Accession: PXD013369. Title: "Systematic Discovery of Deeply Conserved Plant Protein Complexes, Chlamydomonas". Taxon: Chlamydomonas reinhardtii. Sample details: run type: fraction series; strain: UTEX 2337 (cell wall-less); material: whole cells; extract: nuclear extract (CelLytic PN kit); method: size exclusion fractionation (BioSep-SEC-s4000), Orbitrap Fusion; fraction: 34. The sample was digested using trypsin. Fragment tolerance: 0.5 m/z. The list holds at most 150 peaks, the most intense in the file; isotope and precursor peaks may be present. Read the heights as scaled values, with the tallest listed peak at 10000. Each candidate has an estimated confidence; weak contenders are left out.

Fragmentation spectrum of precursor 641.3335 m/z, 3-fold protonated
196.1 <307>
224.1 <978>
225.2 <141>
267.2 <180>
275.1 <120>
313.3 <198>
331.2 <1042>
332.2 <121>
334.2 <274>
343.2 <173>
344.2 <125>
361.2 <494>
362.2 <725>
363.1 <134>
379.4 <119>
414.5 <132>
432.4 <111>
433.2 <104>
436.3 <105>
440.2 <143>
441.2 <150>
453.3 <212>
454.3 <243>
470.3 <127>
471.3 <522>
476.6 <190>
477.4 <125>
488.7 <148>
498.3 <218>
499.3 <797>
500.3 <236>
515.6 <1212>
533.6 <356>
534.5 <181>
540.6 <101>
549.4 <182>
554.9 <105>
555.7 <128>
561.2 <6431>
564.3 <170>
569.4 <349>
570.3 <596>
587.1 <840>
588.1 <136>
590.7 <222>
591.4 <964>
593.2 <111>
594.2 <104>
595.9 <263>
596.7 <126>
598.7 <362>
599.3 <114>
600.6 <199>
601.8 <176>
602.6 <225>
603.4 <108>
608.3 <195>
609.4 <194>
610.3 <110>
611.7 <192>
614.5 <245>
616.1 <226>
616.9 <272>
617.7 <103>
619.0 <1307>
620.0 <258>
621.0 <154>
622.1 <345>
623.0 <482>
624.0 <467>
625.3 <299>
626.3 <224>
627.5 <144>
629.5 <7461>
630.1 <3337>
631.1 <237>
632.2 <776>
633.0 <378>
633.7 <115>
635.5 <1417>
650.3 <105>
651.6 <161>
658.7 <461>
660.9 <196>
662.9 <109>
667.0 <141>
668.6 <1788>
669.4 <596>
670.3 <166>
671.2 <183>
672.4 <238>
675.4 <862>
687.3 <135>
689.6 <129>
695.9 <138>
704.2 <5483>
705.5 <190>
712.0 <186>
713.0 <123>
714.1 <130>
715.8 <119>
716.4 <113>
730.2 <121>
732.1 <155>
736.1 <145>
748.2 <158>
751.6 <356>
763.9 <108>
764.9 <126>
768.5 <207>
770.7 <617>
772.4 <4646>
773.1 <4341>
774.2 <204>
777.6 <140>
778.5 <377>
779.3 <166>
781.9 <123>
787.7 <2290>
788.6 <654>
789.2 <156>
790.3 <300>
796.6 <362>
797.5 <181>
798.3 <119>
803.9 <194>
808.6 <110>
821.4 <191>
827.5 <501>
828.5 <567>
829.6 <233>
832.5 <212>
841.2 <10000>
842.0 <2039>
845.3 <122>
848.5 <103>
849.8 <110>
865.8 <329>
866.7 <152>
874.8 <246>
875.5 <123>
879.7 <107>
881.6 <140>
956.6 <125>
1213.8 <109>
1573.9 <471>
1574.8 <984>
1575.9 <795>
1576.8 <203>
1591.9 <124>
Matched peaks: 331.2 y2; 790.3 y7; 619.0 y11²⁺; 668.6 y12²⁺; 704.2 y13²⁺; 772.4 y14²⁺; 515.6 y14³⁺; 841.2 y15²⁺; 561.2 y15³⁺; 796.6 b15²⁺; 361.2 b3-H2O; 362.2 b3-NH3; 498.3 b4-H2O; 499.3 b4-NH3; 570.3 b5-NH3; 768.5 b7-NH3; 1574.8 b15-NH3; 787.7 b15-H2O²⁺; 224.1 b2-H2O or y3²⁺; 587.1 b5 or b11-NH3²⁺; 635.5 precursor-H2O³⁺; 363.1 b3-NH3 13C; 500.3 b4-NH3 13C; 1575.9 b15-NH3 13C
Leading candidate: QLHHAVVLAYGAESDRR (confidence 0.99)
Elemental formula: C83H132N28O25
Calculated monoisotopic mass: 1920.9918 Da
Bonds covered: 7 of 16
Protein's organism: Chlamydomonas reinhardtii
Observed mass: 1920.979 Da